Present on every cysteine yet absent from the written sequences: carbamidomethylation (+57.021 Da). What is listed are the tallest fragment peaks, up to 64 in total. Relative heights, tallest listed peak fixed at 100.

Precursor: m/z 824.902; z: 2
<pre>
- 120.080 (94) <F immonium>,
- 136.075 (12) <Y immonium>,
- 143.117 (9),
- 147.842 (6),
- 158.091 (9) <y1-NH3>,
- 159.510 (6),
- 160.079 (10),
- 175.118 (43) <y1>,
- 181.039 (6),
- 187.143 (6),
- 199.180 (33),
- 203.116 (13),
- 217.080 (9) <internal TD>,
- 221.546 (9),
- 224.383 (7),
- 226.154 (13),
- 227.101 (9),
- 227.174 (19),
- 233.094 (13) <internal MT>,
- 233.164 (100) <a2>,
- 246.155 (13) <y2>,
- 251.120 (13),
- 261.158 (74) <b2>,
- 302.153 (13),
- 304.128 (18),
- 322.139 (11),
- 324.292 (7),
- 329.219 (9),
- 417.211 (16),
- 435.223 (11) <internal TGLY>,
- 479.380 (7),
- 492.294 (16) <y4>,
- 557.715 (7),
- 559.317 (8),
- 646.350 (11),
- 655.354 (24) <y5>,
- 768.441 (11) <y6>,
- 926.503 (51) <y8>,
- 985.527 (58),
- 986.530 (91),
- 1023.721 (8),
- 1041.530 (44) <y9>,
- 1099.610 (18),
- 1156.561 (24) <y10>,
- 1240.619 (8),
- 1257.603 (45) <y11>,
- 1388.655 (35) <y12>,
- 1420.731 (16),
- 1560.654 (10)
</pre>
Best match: LFMTDDTGLYFVAR (very strong)
PTMs: none | Calculated mass: 1647.7967 Da | Matched intensity: 57% | Source protein: Uncharacterized protein (NITMOv2_0519, A0A0K2G7Q4) | Observed mass: 1647.789 Da | Residues the ladder does not order: L1-F2, T7-G8, F11-V12

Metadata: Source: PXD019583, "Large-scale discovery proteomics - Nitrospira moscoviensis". The sample was sourced from Nitrospira moscoviensis. Recorded for this sample: run type: fraction series; strain: M-1; genome: NZ_CP011801.1; material: cells; medium: NOB mineral salts medium with nitrite; setting: membrane bioreactor, steady state; extract: soluble protein fraction, high pH reversed-phase fractionated; fraction: high pH fraction 8. Proteins were subjected to digestion with trypsin. Source instrument: Q Exactive.